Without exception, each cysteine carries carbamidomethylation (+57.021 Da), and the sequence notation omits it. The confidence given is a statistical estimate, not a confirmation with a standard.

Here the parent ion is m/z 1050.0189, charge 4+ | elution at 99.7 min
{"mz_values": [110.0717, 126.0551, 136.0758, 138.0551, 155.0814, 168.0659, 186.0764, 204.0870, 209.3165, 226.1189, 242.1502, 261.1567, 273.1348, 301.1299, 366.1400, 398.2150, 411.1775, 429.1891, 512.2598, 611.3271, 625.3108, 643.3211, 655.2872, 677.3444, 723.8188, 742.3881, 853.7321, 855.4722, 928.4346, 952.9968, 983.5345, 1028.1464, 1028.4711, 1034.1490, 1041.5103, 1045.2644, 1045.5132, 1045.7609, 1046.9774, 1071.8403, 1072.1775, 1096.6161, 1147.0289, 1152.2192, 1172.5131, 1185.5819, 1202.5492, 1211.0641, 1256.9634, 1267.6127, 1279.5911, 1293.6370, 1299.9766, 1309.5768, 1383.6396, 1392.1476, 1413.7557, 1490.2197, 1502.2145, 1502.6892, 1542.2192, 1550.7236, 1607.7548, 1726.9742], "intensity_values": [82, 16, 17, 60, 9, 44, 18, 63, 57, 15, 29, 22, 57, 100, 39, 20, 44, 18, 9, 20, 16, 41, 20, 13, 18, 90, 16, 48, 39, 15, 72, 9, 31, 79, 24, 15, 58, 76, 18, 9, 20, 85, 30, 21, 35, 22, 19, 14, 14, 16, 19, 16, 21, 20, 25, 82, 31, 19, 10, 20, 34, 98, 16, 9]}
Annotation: 110.0717 -> imm(H), 136.0758 -> imm(Y), 155.0814 -> internal-PG, 226.1189 -> internal-PQ, 242.1502 -> internal-IQ, 261.1567 -> y2, 273.1348 -> a2, 301.1299 -> b2, 398.2150 -> y3, 411.1775 -> b3-H2O, 429.1891 -> b3, 512.2598 -> y4, 611.3271 -> y5, 625.3108 -> b5-H2O, 643.3211 -> b5, 655.2872 -> y11++, 723.8188 -> y12++, 742.3881 -> b6, 855.4722 -> b7, 928.4346 -> y24+++, 983.5345 -> b8, 1034.1490 -> y27+++, 1045.2644 -> precursor-H2O++++, 1045.5132 -> precursor-NH3++++, 1045.7609 -> precursor-NH3++++ 13C, 1046.9774 -> y18++, 1071.8403 -> y28+++, 1072.1775 -> y28+++ 13C, 1096.6161 -> b9, 1147.0289 -> y20++, 1152.2192 -> y30+++, 1172.5131 -> y10, 1202.5492 -> y21-NH3++, 1211.0641 -> y21++, 1279.5911 -> y22++, 1309.5768 -> y11, 1383.6396 -> y24-NH3++, 1392.1476 -> y24++, 1413.7557 -> b12, 1542.2192 -> y27-NH3++, 1550.7236 -> y27++
Best match: HYQTLVIQLPGYPQHQTVTTTEITHHGTCQDVNHNK selected as M+1 [90%]
Chemical formula: C182H279N55O58S; Cleavages seen: 19 of 35; Protein's organism: Homo sapiens

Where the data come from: The sample originates from Homo sapiens. Conditions of this sample: material: stimulated saliva; extract: LysC and trypsin digest; method: nano-LC C18 reversed phase, Q Exactive HF, top12 DDA HCD. Enzyme: trypsin. Peptides were fragmented with HCD.